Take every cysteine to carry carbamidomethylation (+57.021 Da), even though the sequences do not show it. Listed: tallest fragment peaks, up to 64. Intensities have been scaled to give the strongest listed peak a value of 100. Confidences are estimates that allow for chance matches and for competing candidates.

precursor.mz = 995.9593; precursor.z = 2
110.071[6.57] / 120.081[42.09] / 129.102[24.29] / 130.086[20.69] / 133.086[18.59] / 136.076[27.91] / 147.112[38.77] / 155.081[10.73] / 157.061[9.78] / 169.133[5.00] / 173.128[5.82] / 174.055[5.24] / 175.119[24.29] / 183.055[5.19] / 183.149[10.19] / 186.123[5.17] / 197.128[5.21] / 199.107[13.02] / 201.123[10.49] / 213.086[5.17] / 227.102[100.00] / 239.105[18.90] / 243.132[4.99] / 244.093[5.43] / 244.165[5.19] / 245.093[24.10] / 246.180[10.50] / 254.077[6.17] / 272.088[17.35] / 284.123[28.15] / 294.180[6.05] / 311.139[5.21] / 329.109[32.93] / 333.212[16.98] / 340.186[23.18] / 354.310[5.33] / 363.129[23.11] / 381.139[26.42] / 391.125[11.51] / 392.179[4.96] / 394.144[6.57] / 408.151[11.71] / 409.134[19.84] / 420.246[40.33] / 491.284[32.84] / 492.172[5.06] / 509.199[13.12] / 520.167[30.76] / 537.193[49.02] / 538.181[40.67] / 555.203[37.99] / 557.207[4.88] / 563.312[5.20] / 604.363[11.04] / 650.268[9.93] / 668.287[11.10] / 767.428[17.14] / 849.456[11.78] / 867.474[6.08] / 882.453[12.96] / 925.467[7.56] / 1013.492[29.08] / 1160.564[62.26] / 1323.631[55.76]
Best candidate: [+27.9949]-ENGPELYFMDYLASSVK
Confidence: 0.85
Could also be: none
Calculated monoisotopic mass: 1989.9030 Da
Precursor mass error: +0.5 ppm
Matched intensity: 74%
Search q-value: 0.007
Observed mass: 1989.904 Da
Explained peaks:
110.071[6.57] ? / 120.081[42.09] imm. F / 129.102[24.29] y1-H2O+ / 130.086[20.69] y1-NH3+ / 133.086[18.59] ? / 136.076[27.91] imm. Y / 147.112[38.77] y1+ / 155.081[10.73] int GP / 157.061[9.78] ? / 169.133[5.00] ? / 173.128[5.82] ? / 174.055[5.24] ? / 175.119[24.29] ? / 183.055[5.19] ? / 183.149[10.19] ? / 186.123[5.17] ? / 197.128[5.21] ? / 199.107[13.02] int PE-CO / 201.123[10.49] ? / 213.086[5.17] ? / 227.102[100.00] int PE / 239.105[18.90] ? / 243.132[4.99] int EL / 244.093[5.43] a2+ / 244.165[5.19] ? / 245.093[24.10] ? / 246.180[10.50] y2+ / 254.077[6.17] b2-H2O+ / 272.088[17.35] b2+ / 284.123[28.15] int GPE / 294.180[6.05] ? / 311.139[5.21] int YF / 329.109[32.93] b3+ / 333.212[16.98] y3+ / 340.186[23.18] int PEL / 354.310[5.33] ? / 363.129[23.11] ? / 381.139[26.42] ? / 391.125[11.51] ? / 392.179[4.96] int DYL / 394.144[6.57] int FMD / 408.151[11.71] b4-H2O+ / 409.134[19.84] b4-NH3+ / 420.246[40.33] y4+ / 491.284[32.84] y5+ / 492.172[5.06] ? / 509.199[13.12] ? / 520.167[30.76] ? / 537.193[49.02] b5-H2O+ / 538.181[40.67] b5-NH3+ / 555.203[37.99] b5+ / 557.207[4.88] int YFMD / 563.312[5.20] ? / 604.363[11.04] y6+ / 650.268[9.93] b6-H2O+ / 668.287[11.10] b6+ / 767.428[17.14] y7+ / 849.456[11.78] ? / 867.474[6.08] ? / 882.453[12.96] y8+ / 925.467[7.56] ? / 1013.492[29.08] y9+ / 1160.564[62.26] y10+ / 1323.631[55.76] y11+

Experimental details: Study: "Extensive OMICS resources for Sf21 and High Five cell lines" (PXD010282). Species listed for the study: Spodoptera frugiperda and Trichoplusia ni. Sample conditions: strain: Sf21; material: cells; extract: tryptic peptides, high pH reversed-phase prefractionated; method: MaxQuant Andromeda peak list, HCD FTMS. Proteolysis was carried out with trypsin. Fragments with a clear isotope pattern were recalculated as singly charged ions.